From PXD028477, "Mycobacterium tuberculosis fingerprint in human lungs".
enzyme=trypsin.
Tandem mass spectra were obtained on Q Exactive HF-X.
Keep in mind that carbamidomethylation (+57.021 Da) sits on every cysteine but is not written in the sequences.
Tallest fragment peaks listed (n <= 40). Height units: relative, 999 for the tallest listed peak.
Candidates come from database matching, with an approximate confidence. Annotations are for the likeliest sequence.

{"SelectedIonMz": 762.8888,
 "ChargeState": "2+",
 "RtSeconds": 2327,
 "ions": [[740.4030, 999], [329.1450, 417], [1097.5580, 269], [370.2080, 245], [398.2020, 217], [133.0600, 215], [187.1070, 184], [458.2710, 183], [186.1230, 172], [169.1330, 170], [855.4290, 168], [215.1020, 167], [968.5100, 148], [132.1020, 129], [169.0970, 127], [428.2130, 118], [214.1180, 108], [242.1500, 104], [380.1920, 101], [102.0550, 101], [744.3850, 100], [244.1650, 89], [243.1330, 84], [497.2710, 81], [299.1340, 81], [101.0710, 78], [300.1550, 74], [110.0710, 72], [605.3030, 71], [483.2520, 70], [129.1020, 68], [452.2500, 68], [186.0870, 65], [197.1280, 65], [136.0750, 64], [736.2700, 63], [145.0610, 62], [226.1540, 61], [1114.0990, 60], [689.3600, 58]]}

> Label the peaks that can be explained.
458.27  y4
740.40  y7
855.43  y8
968.51  y9
1097.56  y10
215.10  b2
329.15  b3
428.21  b4
187.11  a2
169.13  int(PV-CO)
186.09  int(GQ)
186.12  int(VN-CO)
197.13  int(PV)
214.12  int(VN)
243.13  int(EL)
380.19  int(PGQP)
101.07  imm Q
102.06  imm E

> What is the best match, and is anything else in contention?
DVNVELDPGQPVSR (0.99)

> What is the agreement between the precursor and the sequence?
By calculation the m/z is 762.8863, which means an error of +3.3 ppm.